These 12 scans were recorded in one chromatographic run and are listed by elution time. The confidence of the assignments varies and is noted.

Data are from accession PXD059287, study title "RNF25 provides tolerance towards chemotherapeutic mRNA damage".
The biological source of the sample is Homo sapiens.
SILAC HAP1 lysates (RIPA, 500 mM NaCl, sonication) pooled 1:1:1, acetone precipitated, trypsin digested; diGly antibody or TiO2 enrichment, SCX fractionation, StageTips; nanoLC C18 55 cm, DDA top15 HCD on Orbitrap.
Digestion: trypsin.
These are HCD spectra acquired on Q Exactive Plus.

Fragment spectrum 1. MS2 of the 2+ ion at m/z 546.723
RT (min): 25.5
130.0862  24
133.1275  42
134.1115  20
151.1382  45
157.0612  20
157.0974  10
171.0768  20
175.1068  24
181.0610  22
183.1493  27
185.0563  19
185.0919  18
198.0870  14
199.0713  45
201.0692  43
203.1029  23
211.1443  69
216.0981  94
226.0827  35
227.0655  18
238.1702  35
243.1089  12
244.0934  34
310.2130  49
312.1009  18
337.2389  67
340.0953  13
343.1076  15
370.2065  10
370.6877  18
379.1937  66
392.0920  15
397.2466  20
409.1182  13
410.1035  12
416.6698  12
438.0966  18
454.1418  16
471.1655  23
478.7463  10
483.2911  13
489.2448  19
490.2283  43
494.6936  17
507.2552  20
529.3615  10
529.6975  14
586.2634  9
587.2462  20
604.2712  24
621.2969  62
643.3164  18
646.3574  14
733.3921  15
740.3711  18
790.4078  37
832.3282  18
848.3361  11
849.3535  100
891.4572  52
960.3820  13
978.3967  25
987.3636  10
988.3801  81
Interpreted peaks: 133.1275 y1-H2O; 134.1115 y1-NH3; 151.1382 y1; 216.0981 a2; 226.0827 b2-H2O; 227.0655 b2-NH3; 244.0934 b2; 379.1937 y2; 416.6698 y5-NH3 2+; 454.1418 b3-H2O; 471.1655 int. C[+125.0477]NQ; 489.2448 y3-H2O; 490.2283 y3-NH3; 507.2552 y3; 604.2712 y4-NH3; 621.2969 y4; 832.3282 y5-NH3; 849.3535 y5; 960.3820 y6-H2O; 978.3967 y6
Peptide: NEC[+125.0477]NQC[+125.0477]K[+4.0251]
Match confidence: 90%

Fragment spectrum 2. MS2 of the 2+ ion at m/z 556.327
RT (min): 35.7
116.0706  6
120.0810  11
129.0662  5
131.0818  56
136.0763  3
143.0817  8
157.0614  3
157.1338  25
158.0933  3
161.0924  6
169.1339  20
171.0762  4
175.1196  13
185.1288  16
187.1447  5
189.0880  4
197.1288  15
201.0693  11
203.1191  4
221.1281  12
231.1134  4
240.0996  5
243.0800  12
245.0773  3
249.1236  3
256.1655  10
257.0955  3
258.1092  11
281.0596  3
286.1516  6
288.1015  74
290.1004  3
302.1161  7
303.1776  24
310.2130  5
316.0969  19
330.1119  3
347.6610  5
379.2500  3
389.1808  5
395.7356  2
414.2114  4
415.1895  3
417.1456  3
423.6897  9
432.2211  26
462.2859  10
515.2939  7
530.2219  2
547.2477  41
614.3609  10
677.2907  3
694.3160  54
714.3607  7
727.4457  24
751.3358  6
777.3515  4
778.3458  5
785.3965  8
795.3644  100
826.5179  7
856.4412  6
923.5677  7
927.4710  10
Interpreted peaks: 161.0924 a2; 171.0762 b2-H2O; 189.0880 b2; 462.2859 y9 2+; 515.2939 y5; 614.3609 y6; 727.4457 y7; 826.5179 y8; 923.5677 y9
Peptide: STPVIVSATTK[Label:13C(6)15N(2)]
Match confidence: 75%

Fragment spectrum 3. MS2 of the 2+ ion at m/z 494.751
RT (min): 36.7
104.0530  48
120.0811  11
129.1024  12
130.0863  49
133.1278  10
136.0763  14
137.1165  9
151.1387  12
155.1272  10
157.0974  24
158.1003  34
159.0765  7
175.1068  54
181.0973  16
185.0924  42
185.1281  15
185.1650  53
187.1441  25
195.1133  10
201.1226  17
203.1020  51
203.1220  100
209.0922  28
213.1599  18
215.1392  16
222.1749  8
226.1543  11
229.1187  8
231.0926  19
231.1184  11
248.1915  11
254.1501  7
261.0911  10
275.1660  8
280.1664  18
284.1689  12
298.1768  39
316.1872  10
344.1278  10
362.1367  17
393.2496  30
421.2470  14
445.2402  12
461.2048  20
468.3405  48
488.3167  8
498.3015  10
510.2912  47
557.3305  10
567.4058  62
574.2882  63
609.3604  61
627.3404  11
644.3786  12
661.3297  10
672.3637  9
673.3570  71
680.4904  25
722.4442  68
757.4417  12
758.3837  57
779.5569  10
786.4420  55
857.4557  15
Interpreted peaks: 104.0530 Imm-M; 137.1165 y1-H2O; 155.1272 y1; 203.1220 a2; 231.1184 b2; 284.1689 y2; 498.3015 y4; 627.3404 y5; 758.3837 y6; 857.4557 y7
Peptide: MVMETIEK[Label:13C(6)15N(2)]
Match confidence: 85%
Modifications: a heavy SILAC label on K8 | Theoretical neutral mass: 987.4860 Da

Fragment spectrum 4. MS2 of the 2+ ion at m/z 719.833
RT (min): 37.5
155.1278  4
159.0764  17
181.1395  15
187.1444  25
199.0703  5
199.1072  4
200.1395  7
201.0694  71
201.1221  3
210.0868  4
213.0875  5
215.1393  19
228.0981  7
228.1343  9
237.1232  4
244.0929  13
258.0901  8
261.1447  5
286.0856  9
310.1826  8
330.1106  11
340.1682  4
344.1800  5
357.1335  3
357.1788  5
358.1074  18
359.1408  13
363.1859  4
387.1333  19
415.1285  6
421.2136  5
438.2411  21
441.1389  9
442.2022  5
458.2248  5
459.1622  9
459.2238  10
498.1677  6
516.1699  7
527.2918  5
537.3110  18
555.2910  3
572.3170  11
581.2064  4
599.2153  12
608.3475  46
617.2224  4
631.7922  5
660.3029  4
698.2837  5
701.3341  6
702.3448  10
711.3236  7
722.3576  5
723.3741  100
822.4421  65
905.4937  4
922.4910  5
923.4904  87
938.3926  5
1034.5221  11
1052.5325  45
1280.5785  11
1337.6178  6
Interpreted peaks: 159.0764 b2; 181.1395 y1; 200.1395 int. VQ-CO; 201.1221 int. TV; 228.1343 int. VQ; 258.0901 int. GC[+125.0477]-CO; 286.0856 int. GC[+125.0477]; 310.1826 y2; 330.1106 int. C[+125.0477]E-CO; 357.1788 int. VQE; 358.1074 int. C[+125.0477]E; 359.1408 a3; 387.1333 b3; 415.1285 int. GC[+125.0477]E; 421.2136 y3-NH3; 438.2411 y3; 498.1677 b4-H2O; 537.3110 y4; 599.2153 b5-H2O; 608.3475 y5; 617.2224 b5; 631.7922 y10-H2O 2+; 660.3029 y11-H2O 2+; 698.2837 b6-H2O; 711.3236 precursor-NH3 2+; 723.3741 y6; 822.4421 y7; 923.4904 y8; 1034.5221 y9-H2O; 1052.5325 y9; 1280.5785 y10; 1337.6178 y11
Peptide: TGC[+125.0477]ETVDAVQER[+6.0201]
Match confidence: 90%

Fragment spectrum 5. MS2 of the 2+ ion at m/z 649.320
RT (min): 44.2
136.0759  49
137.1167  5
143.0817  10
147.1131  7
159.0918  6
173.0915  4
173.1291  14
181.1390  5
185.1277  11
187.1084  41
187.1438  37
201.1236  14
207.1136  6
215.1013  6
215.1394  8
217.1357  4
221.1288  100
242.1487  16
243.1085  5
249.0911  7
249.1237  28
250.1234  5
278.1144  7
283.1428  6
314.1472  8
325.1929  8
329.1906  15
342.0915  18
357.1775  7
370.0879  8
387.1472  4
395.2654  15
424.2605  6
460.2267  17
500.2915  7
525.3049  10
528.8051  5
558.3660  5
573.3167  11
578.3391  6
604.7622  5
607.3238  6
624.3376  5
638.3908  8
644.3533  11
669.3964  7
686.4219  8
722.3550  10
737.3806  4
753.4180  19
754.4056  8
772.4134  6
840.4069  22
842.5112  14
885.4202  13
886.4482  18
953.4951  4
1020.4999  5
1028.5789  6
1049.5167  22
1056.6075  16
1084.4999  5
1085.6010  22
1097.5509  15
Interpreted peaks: 136.0759 Imm-Y; 137.1167 y1-H2O; 221.1288 a2; 249.1237 b2; 314.1472 int. NQA; 329.1906 y3; 460.2267 y4; 573.3167 y5; 644.3533 y6; 754.4056 y7-H2O; 772.4134 y7; 886.4482 y8; 1049.5167 y9
Peptide: TFYNQAIMSSK[Label:13C(6)15N(2)]
Match confidence: 99%
Modifications: a heavy SILAC label on K11 | Theoretical neutral mass: 1296.6264 Da

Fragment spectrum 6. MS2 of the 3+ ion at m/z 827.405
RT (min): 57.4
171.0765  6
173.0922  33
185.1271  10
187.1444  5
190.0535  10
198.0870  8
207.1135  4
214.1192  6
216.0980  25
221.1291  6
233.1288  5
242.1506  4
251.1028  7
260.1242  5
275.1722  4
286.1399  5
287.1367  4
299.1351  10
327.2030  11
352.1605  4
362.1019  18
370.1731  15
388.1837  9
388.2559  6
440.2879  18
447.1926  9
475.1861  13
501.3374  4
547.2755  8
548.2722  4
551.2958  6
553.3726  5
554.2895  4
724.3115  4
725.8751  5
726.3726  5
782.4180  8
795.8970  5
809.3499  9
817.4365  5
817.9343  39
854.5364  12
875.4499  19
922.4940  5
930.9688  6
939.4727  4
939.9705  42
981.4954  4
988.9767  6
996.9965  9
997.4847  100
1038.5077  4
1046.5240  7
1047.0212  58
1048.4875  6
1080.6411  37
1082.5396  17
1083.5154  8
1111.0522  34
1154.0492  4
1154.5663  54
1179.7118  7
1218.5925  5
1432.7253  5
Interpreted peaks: 173.0922 b2; 185.1271 y1; 198.0870 int. ASG-H2O; 216.0980 int. ASG; 260.1242 b3; 286.1399 int. AVD; 287.1367 int. ASGA; 299.1351 b4-H2O; 370.1731 b5-H2O; 388.1837 b5; 554.2895 y8 2+; 725.8751 y11 2+; 726.3726 y11 2+ 13C; 782.4180 y12 2+; 817.9343 y13 2+; 875.4499 y14 2+; 930.9688 y15-H2O 2+; 939.9705 y15 2+; 988.9767 y16-NH3 2+; 997.4847 y16 2+; 1038.5077 y17-NH3 2+; 1047.0212 y17 2+; 1082.5396 y18 2+; 1111.0522 y19 2+; 1154.5663 y20 2+; 1218.5925 y9-H2O; 1432.7253 y11-H2O
Peptide: TASGAVDEDALTLEELEEQQR[Label:13C(6)15N(4)]R[Label:13C(6)15N(4)]
Match confidence: 99%
Modifications: a heavy SILAC label on R21 and a heavy SILAC label on R22 | Theoretical neutral mass: 2479.1941 Da

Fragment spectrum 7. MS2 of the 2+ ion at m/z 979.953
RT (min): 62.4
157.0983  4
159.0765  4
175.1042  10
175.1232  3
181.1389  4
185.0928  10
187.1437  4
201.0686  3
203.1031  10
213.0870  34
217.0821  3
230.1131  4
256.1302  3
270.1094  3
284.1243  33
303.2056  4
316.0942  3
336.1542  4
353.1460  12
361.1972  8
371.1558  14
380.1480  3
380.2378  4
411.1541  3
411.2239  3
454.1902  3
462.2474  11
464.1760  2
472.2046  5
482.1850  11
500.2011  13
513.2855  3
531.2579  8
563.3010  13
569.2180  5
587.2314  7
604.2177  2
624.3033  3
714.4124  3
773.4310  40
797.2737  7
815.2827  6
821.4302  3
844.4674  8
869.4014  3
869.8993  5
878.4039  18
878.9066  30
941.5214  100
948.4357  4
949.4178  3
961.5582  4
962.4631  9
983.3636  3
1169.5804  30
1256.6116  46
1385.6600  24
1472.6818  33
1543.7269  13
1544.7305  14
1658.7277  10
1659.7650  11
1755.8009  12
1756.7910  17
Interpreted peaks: 159.0765 int. AS; 185.0928 b2-H2O; 203.1031 b2; 213.0870 int. PD; 217.0821 int. SE; 284.1243 int. PDA; 316.0942 int. SC[+125.0477]; 361.1972 y2; 371.1558 int. PDAS; 462.2474 y3; 500.2011 int. PDASE; 563.3010 y4; 587.2314 int. PDASES; 773.4310 y6; 844.4674 y7; 869.4014 y15-H2O 2+; 869.8993 y15-NH3 2+; 878.4039 y15 2+; 878.9066 y15 2+ 13C; 941.5214 y8; 1169.5804 y9; 1256.6116 y10; 1385.6600 y11; 1472.6818 y12; 1543.7269 y13; 1544.7305 y13 13C; 1755.8009 y15; 1756.7910 y15 13C
Peptide: TTPDASESC[+125.0477]PAPLTTWR as its M+1 isotope
Match confidence: 90%

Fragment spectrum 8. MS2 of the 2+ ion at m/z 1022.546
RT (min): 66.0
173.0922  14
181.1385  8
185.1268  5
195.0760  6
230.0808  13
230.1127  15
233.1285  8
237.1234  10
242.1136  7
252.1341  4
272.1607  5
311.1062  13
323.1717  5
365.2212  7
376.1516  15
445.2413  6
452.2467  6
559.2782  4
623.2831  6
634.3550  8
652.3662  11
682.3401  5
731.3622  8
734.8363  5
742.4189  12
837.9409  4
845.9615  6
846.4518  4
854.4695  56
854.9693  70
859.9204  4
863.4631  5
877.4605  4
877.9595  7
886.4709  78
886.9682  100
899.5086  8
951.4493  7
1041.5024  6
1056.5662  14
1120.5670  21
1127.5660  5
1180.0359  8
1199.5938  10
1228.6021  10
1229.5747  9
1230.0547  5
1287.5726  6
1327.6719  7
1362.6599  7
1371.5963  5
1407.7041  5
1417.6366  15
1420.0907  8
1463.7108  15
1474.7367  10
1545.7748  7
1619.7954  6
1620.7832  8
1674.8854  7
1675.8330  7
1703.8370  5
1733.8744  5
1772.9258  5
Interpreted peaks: 173.0922 b2; 272.1607 b3; 623.2831 y6; 837.9409 y17 2+; 854.4695 y18-CH4SO 2+; 854.9693 y18-CH4SO 2+ 13C; 877.4605 y18-H2O 2+; 877.9595 y18-NH3 2+; 886.4709 y18 2+; 886.9682 y18 2+ 13C; 1056.5662 y11-CH4SO; 1120.5670 y11; 1407.7041 y14; 1674.8854 y17
Peptide: TAVPPGLSSLPLTSVGNTGM[Oxidation]K as its M+1 isotope
Match confidence: 80%

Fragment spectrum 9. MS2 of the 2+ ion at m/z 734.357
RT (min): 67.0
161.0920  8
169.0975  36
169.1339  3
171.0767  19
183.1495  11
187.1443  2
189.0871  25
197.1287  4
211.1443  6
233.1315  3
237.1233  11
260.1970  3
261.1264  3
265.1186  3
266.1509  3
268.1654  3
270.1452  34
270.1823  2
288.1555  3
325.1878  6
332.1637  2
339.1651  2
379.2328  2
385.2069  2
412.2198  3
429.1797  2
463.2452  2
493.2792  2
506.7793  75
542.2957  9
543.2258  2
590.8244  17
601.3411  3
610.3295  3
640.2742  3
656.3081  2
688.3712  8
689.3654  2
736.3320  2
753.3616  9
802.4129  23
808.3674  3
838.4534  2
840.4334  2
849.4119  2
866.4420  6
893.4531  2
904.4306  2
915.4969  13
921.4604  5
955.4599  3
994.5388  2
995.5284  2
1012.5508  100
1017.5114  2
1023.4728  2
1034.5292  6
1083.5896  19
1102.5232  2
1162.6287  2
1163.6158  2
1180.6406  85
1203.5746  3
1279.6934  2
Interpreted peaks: no ion series assigned
Peptide: no peptide assigned

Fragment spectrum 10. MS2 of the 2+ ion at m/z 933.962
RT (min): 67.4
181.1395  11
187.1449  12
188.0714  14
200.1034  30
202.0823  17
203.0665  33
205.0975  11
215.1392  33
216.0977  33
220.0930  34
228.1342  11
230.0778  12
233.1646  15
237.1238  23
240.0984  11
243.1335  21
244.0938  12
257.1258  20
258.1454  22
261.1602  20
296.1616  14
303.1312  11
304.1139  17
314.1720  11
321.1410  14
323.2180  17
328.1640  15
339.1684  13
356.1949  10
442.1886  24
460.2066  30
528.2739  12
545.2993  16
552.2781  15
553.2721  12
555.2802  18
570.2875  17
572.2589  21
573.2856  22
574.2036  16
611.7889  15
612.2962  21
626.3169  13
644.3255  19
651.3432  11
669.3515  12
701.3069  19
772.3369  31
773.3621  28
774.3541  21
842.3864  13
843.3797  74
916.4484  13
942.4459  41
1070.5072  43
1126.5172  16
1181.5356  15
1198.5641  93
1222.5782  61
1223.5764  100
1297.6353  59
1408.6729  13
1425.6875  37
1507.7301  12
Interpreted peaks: 181.1395 y1; 200.1034 int. AQ; 215.1392 a2; 228.1342 int. QV; 243.1335 b2; 257.1258 int. QQ; 296.1616 b3-H2O; 314.1720 b3; 328.1640 int. AQQ; 356.1949 int. QQV; 552.2781 b5-H2O; 553.2721 b5-NH3; 570.2875 b5; 572.2589 y3; 651.3432 b6-H2O; 669.3515 b6; 701.3069 y4; 772.3369 y5; 843.3797 y6; 942.4459 y7; 1070.5072 y8; 1181.5356 y9-NH3; 1198.5641 y9; 1297.6353 y10; 1408.6729 y11-NH3; 1425.6875 y11
Peptide: ELAQQVQQVAAEYC[+125.0477]R[+6.0201]
Match confidence: 90%

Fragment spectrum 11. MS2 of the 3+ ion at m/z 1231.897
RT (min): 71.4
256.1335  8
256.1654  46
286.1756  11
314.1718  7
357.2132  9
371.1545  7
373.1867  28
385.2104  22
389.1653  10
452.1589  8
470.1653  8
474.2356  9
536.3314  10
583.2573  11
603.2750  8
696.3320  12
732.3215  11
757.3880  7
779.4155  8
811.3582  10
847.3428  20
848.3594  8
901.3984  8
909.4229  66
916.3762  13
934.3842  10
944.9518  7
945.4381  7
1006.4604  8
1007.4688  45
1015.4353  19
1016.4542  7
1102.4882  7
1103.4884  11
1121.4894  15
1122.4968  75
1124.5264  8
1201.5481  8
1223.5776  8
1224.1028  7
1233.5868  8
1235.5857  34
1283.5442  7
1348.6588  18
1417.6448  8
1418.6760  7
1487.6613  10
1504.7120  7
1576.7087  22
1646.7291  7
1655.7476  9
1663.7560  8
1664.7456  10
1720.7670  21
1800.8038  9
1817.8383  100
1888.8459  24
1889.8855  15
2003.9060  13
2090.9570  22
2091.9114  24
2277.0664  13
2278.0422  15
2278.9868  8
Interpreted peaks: 256.1654 b3; 286.1756 int. VSV; 314.1718 int. ALE; 357.2132 a4; 371.1545 int. SDAP; 373.1867 int. PFQ; 385.2104 b4; 389.1653 int. DSVS; 474.2356 int. PFQT; 536.3314 y4; 583.2573 int. PGSC[+125.0477]I; 603.2750 int. PFQTE; 732.3215 int. PFQTEE; 757.3880 b7; 779.4155 y6; 909.4229 y14 2+; 944.9518 y15 2+; 1007.4688 y7; 1122.4968 y8; 1235.5857 y9; 1348.6588 y10; 1417.6448 b13; 1487.6613 b14-NH3; 1576.7087 y11; 1646.7291 y12-NH3; 1663.7560 y12; 1664.7456 y12 13C; 1720.7670 y13; 1800.8038 y14-NH3; 1817.8383 y14; 1888.8459 y15; 2003.9060 y16; 2090.9570 y17; 2277.0664 y19
Peptide: AALEPFQTEEDSVSVSDAPGSC[+125.0477]IIDC[+125.0477]NENTR[+10.0083]K[+8.0142]
Match confidence: 90%

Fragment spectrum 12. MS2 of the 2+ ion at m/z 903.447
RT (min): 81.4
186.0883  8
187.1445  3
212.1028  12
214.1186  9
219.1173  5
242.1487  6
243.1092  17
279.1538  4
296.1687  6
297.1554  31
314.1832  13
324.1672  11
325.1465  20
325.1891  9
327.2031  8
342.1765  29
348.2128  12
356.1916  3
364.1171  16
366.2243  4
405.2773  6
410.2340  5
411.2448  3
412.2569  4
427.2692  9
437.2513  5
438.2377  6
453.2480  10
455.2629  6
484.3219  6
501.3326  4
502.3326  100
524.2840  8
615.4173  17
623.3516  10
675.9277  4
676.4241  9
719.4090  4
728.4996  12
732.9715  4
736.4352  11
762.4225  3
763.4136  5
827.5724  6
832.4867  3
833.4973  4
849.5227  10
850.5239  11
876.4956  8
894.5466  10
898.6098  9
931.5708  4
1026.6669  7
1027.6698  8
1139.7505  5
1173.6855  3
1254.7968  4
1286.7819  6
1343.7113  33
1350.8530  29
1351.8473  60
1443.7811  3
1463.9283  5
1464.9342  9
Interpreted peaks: no ion series assigned
Peptide: no peptide assigned